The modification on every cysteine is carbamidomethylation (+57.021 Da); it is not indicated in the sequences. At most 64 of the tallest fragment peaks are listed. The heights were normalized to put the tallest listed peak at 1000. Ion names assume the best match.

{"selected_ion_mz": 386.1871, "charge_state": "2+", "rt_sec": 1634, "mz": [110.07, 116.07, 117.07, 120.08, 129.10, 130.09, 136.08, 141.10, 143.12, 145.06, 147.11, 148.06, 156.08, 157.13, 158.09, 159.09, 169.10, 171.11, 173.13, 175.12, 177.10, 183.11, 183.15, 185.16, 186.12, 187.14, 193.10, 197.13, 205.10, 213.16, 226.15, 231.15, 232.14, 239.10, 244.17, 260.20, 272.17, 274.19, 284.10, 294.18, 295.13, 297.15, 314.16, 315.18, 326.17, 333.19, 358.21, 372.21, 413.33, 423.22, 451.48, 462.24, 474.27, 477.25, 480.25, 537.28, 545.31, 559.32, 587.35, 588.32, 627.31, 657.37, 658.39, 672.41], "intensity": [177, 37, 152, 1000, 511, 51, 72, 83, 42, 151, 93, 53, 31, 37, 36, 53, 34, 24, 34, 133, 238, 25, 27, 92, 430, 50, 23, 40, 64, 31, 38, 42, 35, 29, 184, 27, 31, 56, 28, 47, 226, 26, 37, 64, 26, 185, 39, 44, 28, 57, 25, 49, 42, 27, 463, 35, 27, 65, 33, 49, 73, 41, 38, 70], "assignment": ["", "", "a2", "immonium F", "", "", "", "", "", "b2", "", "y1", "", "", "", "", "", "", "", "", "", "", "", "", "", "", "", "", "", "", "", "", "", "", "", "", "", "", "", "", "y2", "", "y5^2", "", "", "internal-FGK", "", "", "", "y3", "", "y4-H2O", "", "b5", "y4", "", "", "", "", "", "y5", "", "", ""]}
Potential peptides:
#1 SGFGKFE, 95%
Molecular formula: C36H50N8O11 | Calculated monoisotopic mass: 770.3599 Da | Bond coverage: 5 of 6 | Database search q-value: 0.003 | Source protein: ATP-dependent RNA helicase DDX3X (DDX3X, O00571) | Location: 114-120 | Taxon: Homo sapiens | Measured neutral mass: 770.360 Da

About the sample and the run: Species sampled: Homo sapiens. Conditions of this sample: strain: IM-9; material: cells; genotype: overexpression of HA-PTTG1; treatment: anti-HA immunoprecipitation (bait HA-PTTG1); extract: anti-HA agarose immunoprecipitate, SDS-PAGE gel bands. Protein digestion was performed with trypsin. MS instrument: LTQ Orbitrap | fragmentation: HCD.